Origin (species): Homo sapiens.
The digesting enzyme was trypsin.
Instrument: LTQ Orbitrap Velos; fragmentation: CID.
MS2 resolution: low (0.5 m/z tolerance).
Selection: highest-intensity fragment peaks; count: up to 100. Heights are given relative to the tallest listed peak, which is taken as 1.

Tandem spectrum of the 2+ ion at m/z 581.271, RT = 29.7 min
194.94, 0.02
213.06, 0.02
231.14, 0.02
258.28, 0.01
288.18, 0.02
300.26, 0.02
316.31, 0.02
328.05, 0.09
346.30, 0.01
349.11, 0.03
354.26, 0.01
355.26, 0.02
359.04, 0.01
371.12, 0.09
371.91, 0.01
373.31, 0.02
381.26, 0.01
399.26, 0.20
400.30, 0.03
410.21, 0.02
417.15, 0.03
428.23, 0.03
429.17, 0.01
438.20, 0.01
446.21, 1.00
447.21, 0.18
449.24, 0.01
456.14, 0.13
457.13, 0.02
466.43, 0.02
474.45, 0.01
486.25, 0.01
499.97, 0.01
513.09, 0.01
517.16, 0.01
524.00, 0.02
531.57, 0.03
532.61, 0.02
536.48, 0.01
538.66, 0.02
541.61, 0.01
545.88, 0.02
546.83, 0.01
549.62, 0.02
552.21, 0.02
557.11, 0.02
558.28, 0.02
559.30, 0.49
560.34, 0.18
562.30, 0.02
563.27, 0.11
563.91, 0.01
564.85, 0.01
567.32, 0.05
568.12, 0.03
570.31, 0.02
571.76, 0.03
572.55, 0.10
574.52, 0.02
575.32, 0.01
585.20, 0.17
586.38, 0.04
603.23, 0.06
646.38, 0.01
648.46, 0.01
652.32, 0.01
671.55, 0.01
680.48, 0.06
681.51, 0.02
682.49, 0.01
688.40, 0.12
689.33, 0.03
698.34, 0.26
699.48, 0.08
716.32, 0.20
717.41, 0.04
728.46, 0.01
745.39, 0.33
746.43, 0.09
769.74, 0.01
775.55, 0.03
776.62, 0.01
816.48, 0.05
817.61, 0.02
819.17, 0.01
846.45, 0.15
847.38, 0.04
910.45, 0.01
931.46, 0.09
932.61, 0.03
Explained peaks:
231.14	b2
328.05	b3-H2O
349.11	y3
399.26	b4-H2O
400.30	b4-H2O 13C
417.15	b4
428.23	y4-H2O
446.21	y4
447.21	y4 13C
456.14	b5-H2O
457.13	b5-H2O 13C
466.43	y9^2
559.30	y5
560.34	y5 13C
572.55	p-H2O^2
585.20	b6-H2O
586.38	b6-H2O 13C
603.23	b6
688.40	y6
689.33	y6 13C
698.34	b7-H2O
699.48	b7-H2O 13C
716.32	b7
717.41	b7 13C
745.39	y7
746.43	y7 13C
816.48	y8
817.61	y8 13C
931.46	y9
932.61	y9 13C
Ranked matches:
- ETDAGELPSSR (secure)
Elemental formula: C46H76N14O21 | Explained intensity: 76% | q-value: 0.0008 | Observed mass: 1160.527 Da